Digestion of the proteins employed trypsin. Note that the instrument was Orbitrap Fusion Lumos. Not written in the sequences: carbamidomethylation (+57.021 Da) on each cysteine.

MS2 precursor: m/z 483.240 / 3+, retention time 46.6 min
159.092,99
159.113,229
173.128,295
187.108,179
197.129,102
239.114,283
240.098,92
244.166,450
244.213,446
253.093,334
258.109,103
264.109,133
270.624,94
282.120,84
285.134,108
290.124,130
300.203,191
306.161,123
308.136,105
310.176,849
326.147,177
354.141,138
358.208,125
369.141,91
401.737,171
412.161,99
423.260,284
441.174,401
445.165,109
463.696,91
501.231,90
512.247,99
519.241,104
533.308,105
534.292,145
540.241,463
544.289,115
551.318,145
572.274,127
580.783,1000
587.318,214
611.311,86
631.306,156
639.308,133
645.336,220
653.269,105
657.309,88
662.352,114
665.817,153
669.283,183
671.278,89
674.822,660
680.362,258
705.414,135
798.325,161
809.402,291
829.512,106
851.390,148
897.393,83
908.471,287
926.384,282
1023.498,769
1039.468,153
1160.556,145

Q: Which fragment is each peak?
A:
a2: 159.113
b2: 187.108
int(TH): 239.114
int(EQ-H2O): 240.098
int(HD): 253.093
int(EQ): 258.109
b5(2+): 270.624
int(STH-H2O): 308.136
y2: 310.176
int(STH): 326.147
int(THD): 354.141
y3: 423.260
int(STHD): 441.174
a5: 512.247
y4-H2O: 533.308
y4-NH3: 534.292
b5: 540.241
y4: 551.318
y9-NH3(2+): 572.274
y9(2+): 580.783
a6: 611.311
y10(2+): 631.306
b6: 639.308
y5-H2O: 662.352
y11-H2O(2+): 665.817
y11(2+): 674.822
y5: 680.362
y6: 809.402
b8: 897.393
y7: 908.471
y8: 1023.498
y9: 1160.556

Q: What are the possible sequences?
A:
1) VSTHDVEEQLYK (prob. 99%)

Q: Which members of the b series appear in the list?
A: b2, b5, b6 and b8.

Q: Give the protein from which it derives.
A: Tubulin beta chain (EHI_049920, C4LUJ0), residues 320 to 331.

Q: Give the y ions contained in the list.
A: y2, y3, y4, y5, y6, y7, y8, y9, y10 and y11.